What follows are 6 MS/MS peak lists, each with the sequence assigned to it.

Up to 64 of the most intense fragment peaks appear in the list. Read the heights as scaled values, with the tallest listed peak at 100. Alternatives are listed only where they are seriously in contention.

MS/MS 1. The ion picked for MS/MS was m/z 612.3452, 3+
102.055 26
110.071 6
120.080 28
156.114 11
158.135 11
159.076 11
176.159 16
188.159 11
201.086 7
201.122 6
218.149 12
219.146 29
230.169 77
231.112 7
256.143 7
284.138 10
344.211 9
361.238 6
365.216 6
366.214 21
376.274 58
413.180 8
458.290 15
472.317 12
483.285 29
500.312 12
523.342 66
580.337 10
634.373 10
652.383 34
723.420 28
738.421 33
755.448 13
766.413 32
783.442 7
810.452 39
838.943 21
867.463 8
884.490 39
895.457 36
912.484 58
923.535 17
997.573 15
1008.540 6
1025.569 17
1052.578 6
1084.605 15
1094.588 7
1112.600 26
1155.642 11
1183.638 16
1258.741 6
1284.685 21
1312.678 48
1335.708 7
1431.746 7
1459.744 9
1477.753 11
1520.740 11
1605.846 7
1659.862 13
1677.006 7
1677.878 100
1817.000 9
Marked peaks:
| m/z | ion |
|---|---|
| 376.27 | y1 |
| 523.34 | y2 |
| 652.38 | y3 |
| 723.42 | y4 |
| 810.45 | y5 |
| 923.54 | y6 |
| 1052.58 | y7 |
| 1335.71 | y9 |
| 344.21 | b1 |
| 500.31 | b2 |
| 783.44 | b4 |
| 912.48 | b5 |
| 1025.57 | b6 |
| 1112.60 | b7 |
| 1183.64 | b8 |
| 1312.68 | b9 |
| 1459.74 | b10 |
| 634.37 | y3-H2O |
| 483.29 | b2-NH3 |
| 580.34 | b3-NH3 |
| 766.41 | b4-NH3 |
| 895.46 | b5-NH3 |
| 1008.54 | b6-NH3 |
| 1094.59 | b7-H2O |
| 472.32 | a2 |
| 755.45 | a4 |
| 884.49 | a5 |
| 997.57 | a6 |
| 1084.61 | a7 |
| 1155.64 | a8 |
| 1284.69 | a9 |
| 1431.75 | a10 |
| 159.08 | SA internal |
| 201.09 | AE internal |
| 201.12 | LS internal |
| 256.14 | PW-CO internal |
| 284.14 | PW internal |
| 413.18 | PWE internal |
| 102.06 | imm. E |
| 120.08 | imm. F |
| 230.17 | cleaved tag |
Possible peptides:
1. (tmt)-NRPWELSAEFK(tmt) [0.99]
Error: -0.3 ppm
Residues the ladder does not order: P3-W4

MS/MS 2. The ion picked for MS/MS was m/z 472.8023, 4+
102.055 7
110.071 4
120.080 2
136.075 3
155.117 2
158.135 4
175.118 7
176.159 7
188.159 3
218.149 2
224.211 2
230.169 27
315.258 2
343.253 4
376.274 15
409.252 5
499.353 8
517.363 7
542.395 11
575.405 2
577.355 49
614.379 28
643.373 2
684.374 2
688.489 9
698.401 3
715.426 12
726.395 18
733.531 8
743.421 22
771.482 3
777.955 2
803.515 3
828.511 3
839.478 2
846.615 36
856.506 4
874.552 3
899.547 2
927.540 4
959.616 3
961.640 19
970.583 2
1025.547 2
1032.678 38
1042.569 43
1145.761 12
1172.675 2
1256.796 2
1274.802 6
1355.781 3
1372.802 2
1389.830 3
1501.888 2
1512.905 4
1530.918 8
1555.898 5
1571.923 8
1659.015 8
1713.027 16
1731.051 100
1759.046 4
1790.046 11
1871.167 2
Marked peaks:
| m/z | ion |
|---|---|
| 376.27 | y1 |
| 733.53 | y2 |
| 846.62 | y3 |
| 961.64 | y4 |
| 1032.68 | y5 |
| 1145.76 | y6 |
| 1274.80 | y7 |
| 1389.83 | y8 |
| 343.25 | b1 |
| 499.35 | b2 |
| 614.38 | b3 |
| 743.42 | b4 |
| 856.51 | b5 |
| 927.54 | b6 |
| 1042.57 | b7 |
| 1512.91 | b9 |
| 1256.80 | y7-H2O |
| 1372.80 | y8-NH3 |
| 726.40 | b4-NH3 |
| 839.48 | b5-NH3 |
| 1025.55 | b7-NH3 |
| 315.26 | a1 |
| 715.43 | a4 |
| 828.51 | a5 |
| 899.55 | a6 |
| 102.06 | imm. E |
| 230.17 | cleaved tag |
Possible peptides:
1. (tmt)-LRDEIADLK(tmt)K(tmt) [0.99]
Error: +2.1 ppm
Residues the ladder does not order: none

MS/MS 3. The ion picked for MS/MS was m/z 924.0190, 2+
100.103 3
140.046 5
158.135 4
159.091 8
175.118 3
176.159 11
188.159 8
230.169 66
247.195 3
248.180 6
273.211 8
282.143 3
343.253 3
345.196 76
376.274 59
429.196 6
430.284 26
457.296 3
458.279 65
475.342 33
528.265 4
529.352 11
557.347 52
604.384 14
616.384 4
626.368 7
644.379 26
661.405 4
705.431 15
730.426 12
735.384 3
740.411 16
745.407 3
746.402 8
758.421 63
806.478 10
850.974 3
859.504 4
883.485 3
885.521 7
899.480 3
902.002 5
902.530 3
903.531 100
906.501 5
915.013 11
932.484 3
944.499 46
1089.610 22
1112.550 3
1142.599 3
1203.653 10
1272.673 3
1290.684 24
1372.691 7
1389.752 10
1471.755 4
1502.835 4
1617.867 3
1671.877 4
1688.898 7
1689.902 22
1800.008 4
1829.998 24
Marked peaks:
| m/z | ion |
|---|---|
| 376.27 | y1 |
| 475.34 | y2 |
| 604.38 | y3 |
| 705.43 | y4 |
| 806.48 | y5 |
| 903.53 | y6 |
| 1089.61 | y7 |
| 1203.65 | y8 |
| 1290.68 | y9 |
| 1389.75 | y10 |
| 1502.84 | y11 |
| 345.20 | b1 |
| 458.28 | b2 |
| 557.35 | b3 |
| 644.38 | b4 |
| 758.42 | b5 |
| 944.50 | b6 |
| 1142.60 | b8 |
| 1372.69 | b10 |
| 1471.76 | b11 |
| 885.52 | y6-H2O |
| 1272.67 | y9-H2O |
| 626.37 | b4-H2O |
| 740.41 | b5-H2O |
| 430.28 | a2 |
| 529.35 | a3 |
| 616.38 | a4 |
| 730.43 | a5 |
| 915.01 | p-H2O++ |
| 429.20 | PTTE internal |
| 528.27 | PTTEV internal |
| 159.09 | imm. W |
| 230.17 | cleaved tag |
Possible peptides:
1. (tmt)-DIVSNWPTTEVK(tmt) [0.99]
Error: -0.4 ppm
Residues the ladder does not order: none

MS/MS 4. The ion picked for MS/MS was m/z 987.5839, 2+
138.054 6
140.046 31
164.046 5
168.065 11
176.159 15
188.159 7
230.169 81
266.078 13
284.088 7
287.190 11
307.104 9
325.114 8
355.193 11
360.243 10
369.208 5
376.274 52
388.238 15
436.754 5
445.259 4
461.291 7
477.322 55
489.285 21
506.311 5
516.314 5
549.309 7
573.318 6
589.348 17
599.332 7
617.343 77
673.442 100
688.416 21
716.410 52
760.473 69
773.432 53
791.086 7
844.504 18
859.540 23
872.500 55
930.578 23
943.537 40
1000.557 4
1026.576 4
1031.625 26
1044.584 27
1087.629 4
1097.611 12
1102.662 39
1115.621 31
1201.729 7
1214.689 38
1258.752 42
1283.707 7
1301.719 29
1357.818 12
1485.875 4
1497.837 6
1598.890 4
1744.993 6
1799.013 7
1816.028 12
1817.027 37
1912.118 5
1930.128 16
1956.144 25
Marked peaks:
| m/z | ion |
|---|---|
| 376.27 | y1 |
| 477.32 | y2 |
| 673.44 | y4 |
| 760.47 | y5 |
| 859.54 | y6 |
| 930.58 | y7 |
| 1031.63 | y8 |
| 516.31 | y8++ |
| 1102.66 | y9 |
| 1201.73 | y10 |
| 1258.75 | y11 |
| 1357.82 | y12 |
| 1485.88 | y13 |
| 287.19 | b1 |
| 388.24 | b2 |
| 489.29 | b3 |
| 617.34 | b4 |
| 716.41 | b5 |
| 773.43 | b6 |
| 872.50 | b7 |
| 943.54 | b8 |
| 1044.58 | b9 |
| 1115.62 | b10 |
| 1214.69 | b11 |
| 1301.72 | b12 |
| 1497.84 | b14 |
| 1598.89 | b15 |
| 599.33 | b4-H2O |
| 1026.58 | b9-H2O |
| 1097.61 | b10-H2O |
| 1283.71 | b12-H2O |
| 360.24 | a2 |
| 461.29 | a3 |
| 589.35 | a4 |
| 688.42 | a5 |
| 844.50 | a7 |
| 1087.63 | a10 |
| 355.19 | AVSP internal |
| 230.17 | cleaved tag |
Possible peptides:
1. (tmt)-GTTQVGVATAVSPVTK(tmt) [0.99]
Error: -1.5 ppm
Residues the ladder does not order: P13-V14

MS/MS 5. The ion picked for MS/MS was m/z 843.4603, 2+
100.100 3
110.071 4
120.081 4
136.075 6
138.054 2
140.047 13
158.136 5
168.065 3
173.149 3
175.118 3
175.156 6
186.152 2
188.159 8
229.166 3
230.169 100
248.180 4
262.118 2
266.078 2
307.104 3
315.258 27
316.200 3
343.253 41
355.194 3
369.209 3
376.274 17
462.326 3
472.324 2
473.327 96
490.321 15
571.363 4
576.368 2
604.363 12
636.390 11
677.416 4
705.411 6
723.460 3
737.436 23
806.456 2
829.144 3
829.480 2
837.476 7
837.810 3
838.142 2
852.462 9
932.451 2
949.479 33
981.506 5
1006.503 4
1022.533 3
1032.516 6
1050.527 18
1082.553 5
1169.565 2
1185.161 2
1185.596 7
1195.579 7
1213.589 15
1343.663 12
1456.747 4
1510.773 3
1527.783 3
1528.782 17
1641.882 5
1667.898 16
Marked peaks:
| m/z | ion |
|---|---|
| 376.27 | y1 |
| 473.33 | y2 |
| 636.39 | y3 |
| 737.44 | y4 |
| 852.46 | y5 |
| 981.51 | y6 |
| 1082.55 | y7 |
| 1343.66 | y9 |
| 343.25 | b1 |
| 490.32 | b2 |
| 604.36 | b3 |
| 705.41 | b4 |
| 949.48 | b6 |
| 1050.53 | b7 |
| 1213.59 | b8 |
| 932.45 | b6-NH3 |
| 1032.52 | b7-H2O |
| 1195.58 | b8-H2O |
| 315.26 | a1 |
| 462.33 | a2 |
| 576.37 | a3 |
| 677.42 | a4 |
| 1022.53 | a7 |
| 1185.60 | a8 |
| 262.12 | FN internal |
| 120.08 | imm. F |
| 136.08 | imm. Y |
| 230.17 | cleaved tag |
Possible peptides:
1. (tmt)-IFNTEDTYPK(tmt) [0.99]
Error: -1.0 ppm
Residues the ladder does not order: none

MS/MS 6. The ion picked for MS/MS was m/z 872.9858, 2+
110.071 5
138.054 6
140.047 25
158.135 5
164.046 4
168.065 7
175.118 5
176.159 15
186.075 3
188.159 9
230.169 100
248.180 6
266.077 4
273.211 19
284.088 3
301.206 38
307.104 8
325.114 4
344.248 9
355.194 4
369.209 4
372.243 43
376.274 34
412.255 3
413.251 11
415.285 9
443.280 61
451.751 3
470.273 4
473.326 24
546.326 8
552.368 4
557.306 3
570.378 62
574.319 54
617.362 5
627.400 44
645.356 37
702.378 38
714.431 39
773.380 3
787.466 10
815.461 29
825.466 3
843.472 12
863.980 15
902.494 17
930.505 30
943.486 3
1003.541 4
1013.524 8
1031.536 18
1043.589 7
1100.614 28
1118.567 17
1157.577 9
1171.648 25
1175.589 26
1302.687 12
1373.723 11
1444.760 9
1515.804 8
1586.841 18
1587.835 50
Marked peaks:
| m/z | ion |
|---|---|
| 376.27 | y1 |
| 473.33 | y2 |
| 570.38 | y3 |
| 627.40 | y4 |
| 714.43 | y5 |
| 843.47 | y6 |
| 930.51 | y7 |
| 1043.59 | y8 |
| 1100.61 | y9 |
| 1171.65 | y10 |
| 1302.69 | y11 |
| 1373.72 | y12 |
| 1444.76 | y13 |
| 301.21 | b1 |
| 372.24 | b2 |
| 443.28 | b3 |
| 574.32 | b4 |
| 645.36 | b5 |
| 702.38 | b6 |
| 815.46 | b7 |
| 902.49 | b8 |
| 1031.54 | b9 |
| 1118.57 | b10 |
| 1175.59 | b11 |
| 552.37 | y3-H2O |
| 825.47 | y6-H2O |
| 1013.52 | b9-H2O |
| 1157.58 | b11-H2O |
| 273.21 | a1 |
| 344.25 | a2 |
| 415.29 | a3 |
| 546.33 | a4 |
| 617.36 | a5 |
| 787.47 | a7 |
| 1003.54 | a9 |
| 863.98 | p-H2O++ |
| 230.17 | cleaved tag |
Possible peptides:
1. (tmt)-AAAMAGLSESGPPK(tmt) [0.99]
Error: -1.4 ppm
Residues the ladder does not order: none

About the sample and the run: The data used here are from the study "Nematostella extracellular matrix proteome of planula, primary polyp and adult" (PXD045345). The biological material was derived from Nematostella vectensis. Sample details: material: decellularized mesoglea (extracellular matrix). The sample was digested using trypsin. Spectrometer: Q Exactive.